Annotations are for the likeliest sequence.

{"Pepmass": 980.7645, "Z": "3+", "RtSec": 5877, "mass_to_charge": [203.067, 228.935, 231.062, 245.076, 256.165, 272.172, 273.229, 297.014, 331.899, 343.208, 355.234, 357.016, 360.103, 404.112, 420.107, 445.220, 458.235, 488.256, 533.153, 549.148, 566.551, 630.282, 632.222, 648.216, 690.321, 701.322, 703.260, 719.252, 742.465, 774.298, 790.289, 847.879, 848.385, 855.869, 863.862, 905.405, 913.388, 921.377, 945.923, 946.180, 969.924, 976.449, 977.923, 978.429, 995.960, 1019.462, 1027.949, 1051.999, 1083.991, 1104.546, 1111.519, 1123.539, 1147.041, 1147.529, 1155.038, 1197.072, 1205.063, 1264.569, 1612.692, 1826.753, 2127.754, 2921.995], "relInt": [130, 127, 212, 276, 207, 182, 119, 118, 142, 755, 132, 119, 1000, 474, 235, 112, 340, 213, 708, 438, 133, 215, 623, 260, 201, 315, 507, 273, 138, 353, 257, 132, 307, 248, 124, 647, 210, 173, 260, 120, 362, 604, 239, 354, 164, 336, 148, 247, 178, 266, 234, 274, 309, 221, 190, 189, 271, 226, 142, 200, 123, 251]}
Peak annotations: 272.17 (y(2) +PR), 343.21 (y(3) +A), 458.24 (y(4) +D), 630.28 (y(6) +GD), 701.32 (y(7) +A), 848.39 (y(8) +F), 905.41 (y(9) +G), 976.45 (y(10) +A), 1104.55 (y(11) +K), 1264.57 (y(12) +C[Carbamidomethyl]), 1612.69 (y(16)), 863.86 (y(17)++ +N), 921.38 (y(18)++ +D), 977.92 (y(19)++ +I), 1083.99 (y(21)++ +LV), 1155.04 (y(23)++ +AA), 404.11 (b(3) +[Acetyl]-MDD), 533.15 (b(4) +E), 632.22 (b(5) +V), 703.26 (b(6) +A), 774.30 (b(7) +A), 945.92 (y(19)-CH4SO++), 1052.00 (y(21)-CH4SO++), 203.07 (DD-CO internal), 231.06 (DD internal), 245.08 (DE internal), 256.17 (AAL internal), 355.23 (VAAL internal), 360.10 (DDE internal), 978.43 (y(19)++ iso1)
Top hit: [Acetyl]-MDDEVAALVIDNGSGM[Oxidation]C[Carbamidomethyl]KAGFAGDDAPR, 0.90; alternatively [Acetyl]-M[Oxidation]DDEVAALVIDNGSGMC[Carbamidomethyl]KAGFAGDDAPR, 0.10
Same sequence; the site is what is uncertain.
Share of listed intensity explained: 61%
Protein match: Beta actin (A4D0I0)
Location: 1-28
Measured neutral mass: 2939.272 Da

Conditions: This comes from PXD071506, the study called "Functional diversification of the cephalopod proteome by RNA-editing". Species listed for the study: Homo sapiens and Doryteuthis pealeii. Proteolysis was carried out with trypsin. Mass spectrometer Orbitrap Exploris 480, fragmentation HCD.